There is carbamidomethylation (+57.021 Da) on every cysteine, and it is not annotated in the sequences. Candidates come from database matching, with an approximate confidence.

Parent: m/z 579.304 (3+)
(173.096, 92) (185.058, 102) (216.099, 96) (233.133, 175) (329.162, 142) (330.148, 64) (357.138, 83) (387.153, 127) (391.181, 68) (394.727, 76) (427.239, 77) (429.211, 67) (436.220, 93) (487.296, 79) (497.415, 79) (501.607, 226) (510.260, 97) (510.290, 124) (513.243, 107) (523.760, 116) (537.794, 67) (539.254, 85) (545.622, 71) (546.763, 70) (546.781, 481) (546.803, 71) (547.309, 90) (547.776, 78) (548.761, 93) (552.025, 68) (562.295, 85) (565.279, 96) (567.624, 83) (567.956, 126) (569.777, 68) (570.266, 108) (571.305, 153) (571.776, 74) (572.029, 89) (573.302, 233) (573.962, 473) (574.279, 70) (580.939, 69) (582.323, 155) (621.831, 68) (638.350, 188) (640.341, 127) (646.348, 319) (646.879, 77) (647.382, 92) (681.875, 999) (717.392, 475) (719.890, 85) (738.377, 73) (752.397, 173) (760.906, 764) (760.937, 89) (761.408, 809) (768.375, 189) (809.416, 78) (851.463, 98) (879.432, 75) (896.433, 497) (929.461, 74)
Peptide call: TNSAAQAQILAKDYNK [99%]
PTMs: none; Calculated monoisotopic mass: 1734.8901 Da; Bonds covered: 10 of 15
Fragment annotation: y12++ (681.88); y14++ iso1 (761.41); y14++ (760.91); y13++ (717.39); y11++ (646.35); parent-H2O+++ (573.30); y14-NH3++ (752.40); y10++ (582.32); y7 (851.46); b2 (216.10); y9++ iso1 (547.31); y4 (539.25); b4-NH3 (357.14); y15-NH3++ (809.42); y6 (738.38); y15+++ (545.62); y9++ (546.80); y9-H2O++ (537.79)

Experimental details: The digest was prepared with trypsin. Data were collected on timsTOF Pro.